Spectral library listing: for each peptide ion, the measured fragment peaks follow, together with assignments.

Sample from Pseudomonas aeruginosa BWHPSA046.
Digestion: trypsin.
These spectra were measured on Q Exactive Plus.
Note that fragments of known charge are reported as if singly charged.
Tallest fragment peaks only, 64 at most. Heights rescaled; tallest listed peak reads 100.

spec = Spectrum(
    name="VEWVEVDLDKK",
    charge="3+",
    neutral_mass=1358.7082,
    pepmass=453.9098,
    peakList=[(101.072, 10), (102.055, 35, "imm. E"), (110.071, 29), (112.087, 10), (120.081, 96), (127.087, 18), (129.102, 59, "y1-H2O"), (130.065, 12), (130.087, 9, "y1-NH3"), (132.081, 12), (136.076, 36), (141.102, 8), (143.118, 32), (147.113, 17, "y1"), (158.060, 9), (159.091, 62, "imm. W"), (170.060, 11), (175.119, 50), (183.113, 12), (186.129, 8), (187.087, 7), (187.144, 7), (197.128, 12), (201.123, 100, "a2"), (213.139, 7), (214.155, 7), (226.119, 11), (228.134, 13), (229.118, 53, "b2"), (233.165, 48), (241.133, 24), (242.152, 7), (249.160, 8), (258.160, 47), (261.161, 11), (261.973, 9), (272.171, 12), (275.208, 36, "y2"), (286.155, 15), (316.129, 9), (344.146, 8, "internal EVD"), (369.124, 6), (390.234, 9, "y3"), (397.188, 8, "b3-H2O"), (415.198, 28, "b3"), (417.246, 8), (436.230, 11), (460.251, 9), (473.265, 12, "y8++"), (503.319, 14, "y4"), (546.286, 28), (551.258, 10), (557.792, 8, "y9-NH3++"), (607.321, 13), (618.343, 24, "y5"), (621.824, 8, "y10-H2O++"), (645.356, 85), (664.348, 14), (717.413, 31, "y6"), (745.679, 7), (792.420, 33), (828.445, 8, "y7-H2O"), (846.453, 67, "y7"), (945.520, 32, "y8")]
)
Certainty: high, 99%

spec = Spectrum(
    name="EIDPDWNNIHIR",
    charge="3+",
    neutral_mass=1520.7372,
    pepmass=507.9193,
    peakList=[(213.088, 2), (214.101, 10), (215.139, 6, "a2"), (225.124, 2, "b2-H2O"), (229.119, 1), (242.095, 6), (257.162, 4), (283.049, 1), (285.156, 2), (288.203, 2, "y2"), (299.061, 7), (299.117, 2), (301.059, 18), (303.058, 6), (328.113, 1), (329.193, 2), (340.152, 1, "b3-H2O"), (341.181, 1), (347.975, 1), (362.026, 1), (363.024, 2), (400.988, 2), (401.985, 3), (402.982, 18), (417.034, 9), (418.989, 11), (419.993, 12), (420.992, 100), (422.238, 1), (425.261, 6, "y3"), (489.053, 10), (491.053, 19), (529.310, 7), (538.347, 2, "y4"), (561.306, 2), (574.785, 2), (575.318, 1), (587.244, 2), (589.309, 3), (602.365, 3), (619.292, 4), (628.378, 5), (640.316, 3, "y10++"), (652.392, 2, "y5"), (657.377, 2), (673.398, 2), (674.392, 5), (700.333, 3), (718.356, 1), (729.424, 22), (732.382, 2), (766.431, 7, "y6"), (769.443, 2), (775.374, 16), (787.459, 1), (800.457, 3), (859.471, 1), (950.544, 4), (952.517, 10, "y7"), (1016.461, 21), (1067.539, 5, "y8"), (1164.591, 38, "y9"), (1279.613, 3, "y10"), (2380.841, 1)]
)
Certainty: high, 99%